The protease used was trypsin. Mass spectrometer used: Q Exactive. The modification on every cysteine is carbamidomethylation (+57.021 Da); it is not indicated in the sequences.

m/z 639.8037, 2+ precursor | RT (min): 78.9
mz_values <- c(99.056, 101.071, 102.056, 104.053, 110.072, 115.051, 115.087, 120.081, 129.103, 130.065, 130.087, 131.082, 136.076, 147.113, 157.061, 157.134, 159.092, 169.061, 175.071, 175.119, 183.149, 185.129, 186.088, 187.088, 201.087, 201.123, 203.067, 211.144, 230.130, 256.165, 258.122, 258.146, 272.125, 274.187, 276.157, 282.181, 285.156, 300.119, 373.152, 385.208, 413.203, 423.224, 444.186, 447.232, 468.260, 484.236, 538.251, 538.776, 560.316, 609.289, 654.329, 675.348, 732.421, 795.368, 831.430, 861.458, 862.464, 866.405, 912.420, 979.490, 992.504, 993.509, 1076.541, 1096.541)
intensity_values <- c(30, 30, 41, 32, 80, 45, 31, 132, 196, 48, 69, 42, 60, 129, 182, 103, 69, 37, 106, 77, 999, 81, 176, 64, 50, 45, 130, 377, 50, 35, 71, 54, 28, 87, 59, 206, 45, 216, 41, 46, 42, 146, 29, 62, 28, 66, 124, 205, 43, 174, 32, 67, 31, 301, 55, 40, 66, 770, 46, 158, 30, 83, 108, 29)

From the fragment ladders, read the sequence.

Precursor m/z 639.8037, charge 2+, neutral mass 1277.593 Da.

y ladder from the C-terminus, baseline water + proton = 19.018:
y1 147.113: +128.095 = K
y2 276.157: +129.044 = E
y3 423.224: +147.067 = F
y4 538.251: +115.027 = D
y5 609.289: +71.038 = A
y6 795.368: +186.079 = W
y7 866.405: +71.037 = A
y8 979.490: +113.085 = L/I
y9 1076.541: +97.051 = P
Last y ion to whole peptide (MH+): 202.06 = perhaps A + M, or D + S (order unknown)

Start at 1.007 (a proton) and follow the b series from the N-terminus:
b2 203.067: +202.060 = perhaps A + M, or D + S (order unknown)
b3 300.119: +97.052 = P
b4 413.203: +113.084 = L/I
b5 484.236: +71.033 = A

Result: {202.060}PLAWADFEK, incomplete where a mass is shown. Read L as L or I.

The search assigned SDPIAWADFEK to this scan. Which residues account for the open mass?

202.060 Da is SD, whose residues add up to 202.059.
Whole peptide: calculated 1277.593 Da, measured 1277.593.

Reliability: 99%
Fragment annotation:
147.113  y1
276.157  y2
423.224  y3
538.251  y4
609.289  y5
795.368  y6
866.405  y7
979.490  y8
1076.541  y9
538.776  y9++
203.067  b2
300.119  b3
413.203  b4
484.236  b5
129.103  y1-H2O
130.087  y1-NH3
258.146  y2-H2O
175.071  a2
272.125  a3
385.208  a4
157.134  internal IA-CO
183.149  internal PI-CO
185.129  internal IA
211.144  internal PI
230.130  internal AW-CO
258.122  internal AW
282.181  internal PIA
373.152  internal WAD
444.186  internal AWAD
468.260  internal PIAW
654.329  internal PIAWAD
102.056  imm E
120.081  imm F
159.092  imm W